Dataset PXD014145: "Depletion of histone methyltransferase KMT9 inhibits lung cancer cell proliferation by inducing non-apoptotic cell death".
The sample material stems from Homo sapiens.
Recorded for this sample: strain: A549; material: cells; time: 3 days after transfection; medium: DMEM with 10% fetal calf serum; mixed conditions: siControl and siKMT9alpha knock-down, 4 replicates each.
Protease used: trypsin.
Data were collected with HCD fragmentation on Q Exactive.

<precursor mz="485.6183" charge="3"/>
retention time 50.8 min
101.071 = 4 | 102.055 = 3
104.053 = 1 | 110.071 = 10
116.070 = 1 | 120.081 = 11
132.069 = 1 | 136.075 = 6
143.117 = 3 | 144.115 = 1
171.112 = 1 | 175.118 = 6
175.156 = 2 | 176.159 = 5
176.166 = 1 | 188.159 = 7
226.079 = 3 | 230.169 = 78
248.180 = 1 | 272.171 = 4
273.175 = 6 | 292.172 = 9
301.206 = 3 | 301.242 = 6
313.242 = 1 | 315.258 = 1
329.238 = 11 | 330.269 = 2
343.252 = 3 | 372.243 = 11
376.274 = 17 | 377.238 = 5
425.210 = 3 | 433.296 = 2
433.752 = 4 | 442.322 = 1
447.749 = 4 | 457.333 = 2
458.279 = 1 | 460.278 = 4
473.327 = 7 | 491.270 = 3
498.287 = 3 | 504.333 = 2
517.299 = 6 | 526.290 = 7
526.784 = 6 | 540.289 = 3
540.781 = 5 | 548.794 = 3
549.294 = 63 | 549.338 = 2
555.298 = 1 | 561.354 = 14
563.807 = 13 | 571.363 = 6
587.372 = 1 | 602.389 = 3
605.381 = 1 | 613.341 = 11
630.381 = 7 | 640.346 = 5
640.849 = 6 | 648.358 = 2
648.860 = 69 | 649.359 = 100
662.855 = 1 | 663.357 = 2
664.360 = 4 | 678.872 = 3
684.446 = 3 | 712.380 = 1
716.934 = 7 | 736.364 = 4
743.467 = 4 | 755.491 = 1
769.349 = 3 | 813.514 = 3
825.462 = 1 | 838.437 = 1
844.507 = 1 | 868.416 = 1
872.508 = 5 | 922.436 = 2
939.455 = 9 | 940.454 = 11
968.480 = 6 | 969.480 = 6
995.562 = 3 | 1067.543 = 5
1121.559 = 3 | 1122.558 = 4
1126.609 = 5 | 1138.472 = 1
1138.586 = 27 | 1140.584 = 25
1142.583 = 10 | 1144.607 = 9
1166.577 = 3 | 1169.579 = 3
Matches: {"(tmt)-VMGLIEGQK(tmt) with a sodium ion in place of a proton (+21.982 Da); the site is not settled": "40%"}
Annotated peaks: {"376.274": "y1", "504.333": "y2", "561.354": "y3", "712.380": "y4", "825.462": "y5", "995.562": "y7", "498.287": "y7²⁺", "1126.609": "y8", "563.807": "y8²⁺", "329.238": "b1", "460.278": "b2", "517.299": "b3", "630.381": "b4", "743.467": "b5", "555.298": "y8-NH3²⁺", "301.242": "a1", "602.389": "a4", "101.071": "immonium Q", "104.053": "immonium M", "230.169": "whole tag"}